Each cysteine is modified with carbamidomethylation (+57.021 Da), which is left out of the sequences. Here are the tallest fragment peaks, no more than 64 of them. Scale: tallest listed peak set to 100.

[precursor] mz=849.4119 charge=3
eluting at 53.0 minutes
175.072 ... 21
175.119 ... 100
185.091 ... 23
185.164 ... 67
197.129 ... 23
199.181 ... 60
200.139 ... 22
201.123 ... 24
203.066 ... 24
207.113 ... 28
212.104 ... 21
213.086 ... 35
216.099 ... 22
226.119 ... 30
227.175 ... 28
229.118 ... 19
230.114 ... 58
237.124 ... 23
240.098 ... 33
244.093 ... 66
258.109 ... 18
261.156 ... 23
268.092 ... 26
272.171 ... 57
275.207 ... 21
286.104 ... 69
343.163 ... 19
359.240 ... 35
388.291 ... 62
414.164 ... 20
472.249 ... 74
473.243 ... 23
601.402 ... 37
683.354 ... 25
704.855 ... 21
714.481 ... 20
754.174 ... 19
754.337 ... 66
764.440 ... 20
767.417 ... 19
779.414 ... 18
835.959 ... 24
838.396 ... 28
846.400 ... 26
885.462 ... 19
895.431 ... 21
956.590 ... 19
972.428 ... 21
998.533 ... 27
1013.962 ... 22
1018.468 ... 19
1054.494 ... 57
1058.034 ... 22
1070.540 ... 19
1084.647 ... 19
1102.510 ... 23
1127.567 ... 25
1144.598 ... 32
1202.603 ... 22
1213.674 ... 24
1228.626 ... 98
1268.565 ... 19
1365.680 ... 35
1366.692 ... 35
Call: DSTQAEEDLSEQEQNQLNVLKK, high
Modified residues: none | Precursor error: -0.2 ppm | Share of listed intensity explained: 19% | Backbone bonds with an ion: 11 of 21 | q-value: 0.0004 | Residues whose order the peaks leave open: D1-S2, T3-Q4, A5-D8, S10-Q12, N15-Q16, N18-V19
Fragment assignments: 275.21 -> y2, 388.29 -> y3, 601.40 -> y5, 714.48 -> y6, 956.59 -> y8, 1084.65 -> y9, 1213.67 -> y10, 779.41 -> y13++, 835.96 -> y14++, 1058.03 -> y18++, 203.07 -> b2, 286.10 -> b3-H2O, 414.16 -> b4-H2O, 175.07 -> a2

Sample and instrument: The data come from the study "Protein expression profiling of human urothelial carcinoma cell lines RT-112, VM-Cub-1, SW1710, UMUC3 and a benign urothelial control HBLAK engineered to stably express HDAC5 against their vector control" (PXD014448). Sample from Homo sapiens. The sample: strain: UM-UC-3; material: cultured cells; genotype: HDAC5 overexpression (lentiviral); health: urothelial carcinoma; medium: DMEM GlutaMAX with 10% fetal calf serum. The peptides result from digestion with trypsin. Instrument and fragmentation method: Q Exactive, HCD.